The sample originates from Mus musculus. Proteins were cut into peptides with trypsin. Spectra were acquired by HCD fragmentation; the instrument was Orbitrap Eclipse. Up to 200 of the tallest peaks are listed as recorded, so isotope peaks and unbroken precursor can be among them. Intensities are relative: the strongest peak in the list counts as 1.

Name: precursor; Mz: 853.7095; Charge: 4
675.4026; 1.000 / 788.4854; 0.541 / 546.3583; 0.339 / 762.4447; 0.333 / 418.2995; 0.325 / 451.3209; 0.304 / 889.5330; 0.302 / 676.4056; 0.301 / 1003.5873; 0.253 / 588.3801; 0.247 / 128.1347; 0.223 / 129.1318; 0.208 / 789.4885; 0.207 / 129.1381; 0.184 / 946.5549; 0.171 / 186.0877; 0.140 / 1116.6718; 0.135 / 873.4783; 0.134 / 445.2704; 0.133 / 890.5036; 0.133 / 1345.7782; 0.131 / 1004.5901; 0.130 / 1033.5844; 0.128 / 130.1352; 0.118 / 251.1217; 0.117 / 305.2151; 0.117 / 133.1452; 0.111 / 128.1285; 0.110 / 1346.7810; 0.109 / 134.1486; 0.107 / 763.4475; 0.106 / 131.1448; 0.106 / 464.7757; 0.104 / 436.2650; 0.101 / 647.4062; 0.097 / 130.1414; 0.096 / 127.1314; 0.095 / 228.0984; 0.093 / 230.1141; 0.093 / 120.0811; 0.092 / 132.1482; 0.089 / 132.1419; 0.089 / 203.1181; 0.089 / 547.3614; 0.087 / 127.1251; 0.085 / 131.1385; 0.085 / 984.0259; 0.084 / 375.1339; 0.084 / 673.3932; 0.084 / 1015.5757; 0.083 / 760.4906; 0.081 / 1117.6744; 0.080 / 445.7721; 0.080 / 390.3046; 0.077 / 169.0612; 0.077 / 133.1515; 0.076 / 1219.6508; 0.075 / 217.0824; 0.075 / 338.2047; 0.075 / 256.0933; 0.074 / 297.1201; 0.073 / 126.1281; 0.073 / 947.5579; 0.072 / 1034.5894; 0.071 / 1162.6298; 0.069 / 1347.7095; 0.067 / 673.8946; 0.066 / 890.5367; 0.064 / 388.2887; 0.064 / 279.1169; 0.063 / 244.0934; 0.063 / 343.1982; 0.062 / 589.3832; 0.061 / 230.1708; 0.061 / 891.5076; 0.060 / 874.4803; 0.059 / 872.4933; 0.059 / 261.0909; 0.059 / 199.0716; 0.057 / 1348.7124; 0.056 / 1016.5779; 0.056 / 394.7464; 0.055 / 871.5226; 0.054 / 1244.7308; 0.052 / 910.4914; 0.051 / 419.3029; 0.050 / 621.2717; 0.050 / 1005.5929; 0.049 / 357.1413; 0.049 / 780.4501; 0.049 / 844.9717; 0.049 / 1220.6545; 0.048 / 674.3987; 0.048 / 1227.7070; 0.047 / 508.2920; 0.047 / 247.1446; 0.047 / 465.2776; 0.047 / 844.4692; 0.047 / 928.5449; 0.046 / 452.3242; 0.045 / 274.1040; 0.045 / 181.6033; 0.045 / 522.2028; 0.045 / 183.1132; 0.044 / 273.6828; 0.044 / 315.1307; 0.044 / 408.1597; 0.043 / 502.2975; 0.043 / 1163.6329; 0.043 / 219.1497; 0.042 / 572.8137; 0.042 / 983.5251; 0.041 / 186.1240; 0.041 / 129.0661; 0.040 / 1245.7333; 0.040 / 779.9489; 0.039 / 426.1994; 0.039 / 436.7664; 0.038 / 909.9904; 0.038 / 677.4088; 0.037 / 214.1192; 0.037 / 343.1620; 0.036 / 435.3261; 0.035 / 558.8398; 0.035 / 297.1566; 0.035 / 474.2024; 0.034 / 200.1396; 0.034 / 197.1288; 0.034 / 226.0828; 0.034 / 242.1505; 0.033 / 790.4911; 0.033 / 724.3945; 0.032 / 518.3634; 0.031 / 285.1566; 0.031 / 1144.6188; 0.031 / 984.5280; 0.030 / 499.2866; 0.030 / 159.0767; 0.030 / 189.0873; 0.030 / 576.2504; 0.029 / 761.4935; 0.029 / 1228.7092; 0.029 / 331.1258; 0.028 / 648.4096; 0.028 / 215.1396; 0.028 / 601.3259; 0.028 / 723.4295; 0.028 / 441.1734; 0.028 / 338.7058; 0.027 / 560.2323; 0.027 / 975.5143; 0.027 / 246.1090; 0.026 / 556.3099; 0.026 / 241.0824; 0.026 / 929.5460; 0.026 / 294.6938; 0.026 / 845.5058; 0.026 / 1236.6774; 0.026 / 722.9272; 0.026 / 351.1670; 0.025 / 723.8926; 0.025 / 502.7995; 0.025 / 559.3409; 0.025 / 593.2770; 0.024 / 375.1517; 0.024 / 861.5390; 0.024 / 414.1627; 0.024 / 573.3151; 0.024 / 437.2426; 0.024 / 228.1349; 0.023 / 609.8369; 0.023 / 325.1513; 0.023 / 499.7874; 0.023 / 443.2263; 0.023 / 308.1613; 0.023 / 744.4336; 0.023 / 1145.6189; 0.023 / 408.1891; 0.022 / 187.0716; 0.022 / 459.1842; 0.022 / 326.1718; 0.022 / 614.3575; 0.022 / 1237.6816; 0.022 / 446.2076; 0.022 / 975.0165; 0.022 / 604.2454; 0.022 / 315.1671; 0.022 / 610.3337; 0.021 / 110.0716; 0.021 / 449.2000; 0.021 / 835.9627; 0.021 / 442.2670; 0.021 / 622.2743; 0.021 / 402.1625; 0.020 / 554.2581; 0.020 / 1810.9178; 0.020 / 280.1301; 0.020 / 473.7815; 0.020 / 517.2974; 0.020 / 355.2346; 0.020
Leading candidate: [+304.2071]-LQELTGSEGQVFMENVTQLLQSSHK[+304.2071]
Confidence: very strong
Calculated mass: 3410.8001 Da
Precursor mass error: +2.6 ppm
Intensity explained: 85%
Backbone bonds with an ion: 23 of 24
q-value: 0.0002
From protein: Anamorsin (Ciapin1, Q8WTY4)
Location: 32-56
Species: Mus musculus
Precursor neutral mass: 3410.809 Da
Annotation: imm(H) 110.0716, imm(F) 120.0811, reporter ion 126.1281, reporter ion 127.1251, reporter ion 127.1314, reporter ion 128.1285, reporter ion 128.1347, reporter ion 129.1318, reporter ion 129.1381, reporter ion 130.1352, reporter ion 130.1414, reporter ion 131.1385, reporter ion 131.1448, reporter ion 132.1419, reporter ion 132.1482, reporter ion 133.1452, reporter ion 133.1515, reporter ion 134.1486, int(TG) 159.0767, int(EG-H2O) 169.0612, int(GQ) 186.0877, int(NV-CO) 186.1240, int(EG) 187.0716, int(SE-CO) 189.0873, int(LT-H2O) 197.1288, int(SE-H2O) 199.0716, int(QV-CO) 200.1396, int(NV) 214.1192, int(LT) 215.1396, int(SE) 217.0824, int(VF-CO) 219.1497, int(EN-H2O) 226.0828, int(TGS-H2O) 228.0984, int(QV) 228.1349, int(TQ) 230.1141, int(QL) 242.1505, int(EN) 244.0934, int(TGS) 246.1090, int(VF) 247.1446, int(FM-CO) 251.1217, int(GSE-H2O) 256.0933, int(ME) 261.0909, int(GSE) 274.1040, int(FM) 279.1169, int(GQV) 285.1566, y2++ 294.6938, int(EGQ-H2O) 297.1201, int(NVT-H2O) 297.1566, tag ion 305.2151, int(EGQ) 315.1307, int(NVT) 315.1671, int(ENV-H2O) 325.1513, int(GSEG) 331.1258, int(ENV) 343.1620, int(TQL) 343.1982, int(QLL) 355.2346, int(MEN) 375.1339, int(TGSE) 375.1517, a1 390.3046, int(SEGQ) 402.1625, int(FME) 408.1597, b1 418.2995, b1 M+1 419.3029, y5-NH3++ 437.2426, int(VTQL) 442.2670, int(NVTQ) 443.2263, y1 451.3209, y1 M+1 452.3242, int(MENV) 474.2024, y6++ 502.2975, y6++ M+1 502.7995, a2 518.3634, int(FMEN) 522.2028, b2 546.3583, b2 M+1 547.3614, y7++ 558.8398, y7++ M+1 559.3409, y2 588.3801, y2 M+1 589.3832, y8-NH3++ 614.3575, a3 647.4062, a3 M+1 648.4096, y9++ 673.3932, y9++ M+1 673.8946, y9++ M+2 674.3987, b3 675.4026, b3 M+1 676.4056, b3 M+2 677.4088, y10++ 722.9272, y10++ M+1 723.4295, y4-H2O 744.4336, a4 760.4906, a4 M+1 761.4935, y4 762.4447, y4 M+1 763.4475, y11++ 779.9489, y11++ M+1 780.4501, b4 788.4854, b4 M+1 789.4885, b4 M+2 790.4911, y12-NH3++ 835.9627, y12++ 844.4692, y12++ M+1 844.9717, a5 861.5390, b5-H2O 871.5226, y5-NH3 873.4783, y5-NH3 M+1 874.4803, b5 889.5330, y5 890.5036, b5 M+1 890.5367, y5 M+1 891.5076, y13++ 909.9904, y13++ M+1 910.4914, b6-H2O 928.5449, b6-H2O M+1 929.5460, b6 946.5549, b6 M+1 947.5579, y14-NH3++ 975.0165, y14-NH3++ M+1 975.5143, y14++ 983.5251, y14++ M+1 984.0259, y14++ M+2 984.5280, y6 1003.5873, y6 M+1 1004.5901, a7 1005.5929, b7-H2O 1015.5757, b7-H2O M+1 1016.5779, b7 1033.5844, b7 M+1 1034.5894, y7 1116.6718, y7 M+1 1117.6744, b8-H2O 1144.6188, b8-H2O M+1 1145.6189, b8 1162.6298, b8 M+1 1163.6329, b9 1219.6508, b9 M+1 1220.6545, y8-NH3 1227.7070, y8-NH3 M+1 1228.7092, y8 1244.7308, y8 M+1 1245.7333, y9 1345.7782, y9 M+1 1346.7810, b10 1347.7095, b10 M+1 1348.7124